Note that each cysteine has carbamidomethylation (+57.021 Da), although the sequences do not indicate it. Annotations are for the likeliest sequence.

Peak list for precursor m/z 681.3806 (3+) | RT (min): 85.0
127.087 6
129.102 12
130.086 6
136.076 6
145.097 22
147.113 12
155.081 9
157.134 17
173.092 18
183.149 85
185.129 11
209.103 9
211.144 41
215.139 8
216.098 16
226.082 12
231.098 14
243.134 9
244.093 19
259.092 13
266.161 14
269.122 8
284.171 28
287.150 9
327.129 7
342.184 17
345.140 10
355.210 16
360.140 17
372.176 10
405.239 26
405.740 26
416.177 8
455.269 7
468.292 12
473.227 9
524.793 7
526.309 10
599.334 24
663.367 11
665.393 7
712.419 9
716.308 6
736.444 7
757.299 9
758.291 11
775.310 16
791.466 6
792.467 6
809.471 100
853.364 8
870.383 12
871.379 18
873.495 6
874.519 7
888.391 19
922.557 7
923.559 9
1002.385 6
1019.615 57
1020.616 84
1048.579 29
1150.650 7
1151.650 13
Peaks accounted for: 147.113 (y1) | 185.129 (b2) | 129.102 (y1-H2O) | 130.086 (y1-NH3) | 157.134 (a2)
Sequences that fit: {"LALENTNIDLGKWTNIVK": "low"}
Neutral mass: 2041.120 Da

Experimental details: In terms of species, the sample is from Fervidobacterium pennivorans DSM 9078. Proteolytic enzyme: trypsin. Mass spectrometer: Orbitrap Exploris 480.